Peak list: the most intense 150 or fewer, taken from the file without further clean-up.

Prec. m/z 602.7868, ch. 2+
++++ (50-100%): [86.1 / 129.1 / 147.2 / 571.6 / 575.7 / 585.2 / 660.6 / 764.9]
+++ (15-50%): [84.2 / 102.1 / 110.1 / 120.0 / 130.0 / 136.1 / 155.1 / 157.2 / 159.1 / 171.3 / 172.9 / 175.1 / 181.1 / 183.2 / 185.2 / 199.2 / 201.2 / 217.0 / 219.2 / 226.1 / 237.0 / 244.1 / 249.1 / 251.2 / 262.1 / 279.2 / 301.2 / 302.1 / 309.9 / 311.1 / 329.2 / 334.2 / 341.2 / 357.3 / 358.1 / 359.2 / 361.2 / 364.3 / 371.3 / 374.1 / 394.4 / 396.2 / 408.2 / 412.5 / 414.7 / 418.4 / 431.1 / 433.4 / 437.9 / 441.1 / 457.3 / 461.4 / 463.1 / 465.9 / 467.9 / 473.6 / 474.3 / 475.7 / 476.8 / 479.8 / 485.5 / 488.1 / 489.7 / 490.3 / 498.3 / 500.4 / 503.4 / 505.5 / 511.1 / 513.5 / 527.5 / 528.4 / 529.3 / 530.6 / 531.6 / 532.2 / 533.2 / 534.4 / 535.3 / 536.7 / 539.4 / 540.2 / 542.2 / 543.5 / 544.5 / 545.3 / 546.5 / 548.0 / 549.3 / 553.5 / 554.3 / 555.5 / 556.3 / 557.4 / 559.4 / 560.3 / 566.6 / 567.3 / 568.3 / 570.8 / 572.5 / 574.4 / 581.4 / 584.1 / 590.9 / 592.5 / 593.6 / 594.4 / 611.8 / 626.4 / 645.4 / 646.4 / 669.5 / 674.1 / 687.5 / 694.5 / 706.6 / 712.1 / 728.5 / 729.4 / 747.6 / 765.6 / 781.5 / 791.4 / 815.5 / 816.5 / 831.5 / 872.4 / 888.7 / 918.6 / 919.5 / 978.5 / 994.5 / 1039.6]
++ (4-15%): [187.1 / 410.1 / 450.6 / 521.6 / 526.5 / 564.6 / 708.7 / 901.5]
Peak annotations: 147.2 y1 +K, 262.1 y2 +D, 361.2 y3 +V, 503.4 y5 +AA, 574.4 y6 +A, 645.4 y7 +A, 831.5 y8 +W, 374.1 b3 +M(ox)PE, 129.1 y1-H2O, 542.2 b4-H2O, 120.0 a1, 593.6 precursor-H2O++, 159.1 imm W
Shortlist:
1. M(ox)PEWAAAAVDK: strong
Elemental formula: C53H81N13O17S | Backbone bonds with an ion: 7 of 10 | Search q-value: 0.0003 | Protein's organism: Toxoplasma gondii | Stretches of unproven order: M1-E3

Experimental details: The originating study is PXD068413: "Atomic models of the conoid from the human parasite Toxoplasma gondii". Biological source: Toxoplasma gondii. Enzyme used for proteolysis: trypsin. Data acquired on Orbitrap Eclipse. Low-resolution MS/MS; allow 0.5 m/z on fragment masses.